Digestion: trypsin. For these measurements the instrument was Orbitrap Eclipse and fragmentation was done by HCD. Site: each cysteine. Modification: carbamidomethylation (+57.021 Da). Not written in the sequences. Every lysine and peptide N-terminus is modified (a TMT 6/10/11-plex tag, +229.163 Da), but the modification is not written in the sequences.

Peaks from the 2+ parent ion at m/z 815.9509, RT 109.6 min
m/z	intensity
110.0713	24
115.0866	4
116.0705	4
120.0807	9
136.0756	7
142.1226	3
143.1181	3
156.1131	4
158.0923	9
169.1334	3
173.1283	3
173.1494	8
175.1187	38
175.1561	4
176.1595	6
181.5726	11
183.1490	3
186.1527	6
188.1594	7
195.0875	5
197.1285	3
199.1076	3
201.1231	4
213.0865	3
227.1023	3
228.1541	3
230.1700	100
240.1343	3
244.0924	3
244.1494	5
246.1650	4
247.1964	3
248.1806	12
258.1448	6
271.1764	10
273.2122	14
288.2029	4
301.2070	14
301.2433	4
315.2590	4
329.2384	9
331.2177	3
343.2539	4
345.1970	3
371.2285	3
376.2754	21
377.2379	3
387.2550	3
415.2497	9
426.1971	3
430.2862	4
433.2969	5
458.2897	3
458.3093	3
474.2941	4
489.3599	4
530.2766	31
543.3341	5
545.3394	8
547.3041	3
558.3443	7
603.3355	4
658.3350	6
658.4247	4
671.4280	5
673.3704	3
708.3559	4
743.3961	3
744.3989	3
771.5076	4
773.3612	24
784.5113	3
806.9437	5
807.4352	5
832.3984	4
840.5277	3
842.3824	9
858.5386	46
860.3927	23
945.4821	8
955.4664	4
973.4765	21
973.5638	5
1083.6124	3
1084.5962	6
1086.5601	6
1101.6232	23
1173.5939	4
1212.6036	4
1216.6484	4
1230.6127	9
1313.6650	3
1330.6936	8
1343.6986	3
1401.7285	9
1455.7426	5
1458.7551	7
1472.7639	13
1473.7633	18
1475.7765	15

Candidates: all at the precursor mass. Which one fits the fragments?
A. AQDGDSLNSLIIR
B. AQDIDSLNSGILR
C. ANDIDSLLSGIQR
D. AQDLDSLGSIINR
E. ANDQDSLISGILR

Option E: ANDQDSLISGILR. Matched b and y ion counts: 7 for A, 10 for B, 7 for C, 3 for D and 22 for E.

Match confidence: confident, 99%
Fragment ions:
175.1187 y1
288.2029 y2
458.3093 y4
545.3394 y5
658.4247 y6
771.5076 y7
858.5386 y8
973.5638 y9
1101.6232 y10
1216.6484 y11
1330.6936 y12
301.2070 b1
415.2497 b2
530.2766 b3
658.3350 b4
773.3612 b5
860.3927 b6
973.4765 b7
1086.5601 b8
1173.5939 b9
1230.6127 b10
1343.6986 b11
158.0923 y1-NH3
271.1764 y2-NH3
840.5277 y8-H2O
1083.6124 y10-H2O
1084.5962 y10-NH3
1313.6650 y12-NH3
842.3824 b6-H2O
955.4664 b7-H2O
1212.6036 b10-H2O
273.2122 a1
387.2550 a2
832.3984 a6
945.4821 a7
806.9437 precursor-H2O++
807.4352 precursor-NH3++
173.1283 int(SL-CO)
201.1231 int(SL)
240.1343 int(ISG-H2O)
244.0924 int(DQ)
258.1448 int(ISG)
371.2285 int(LISG)
230.1700 cleaved tag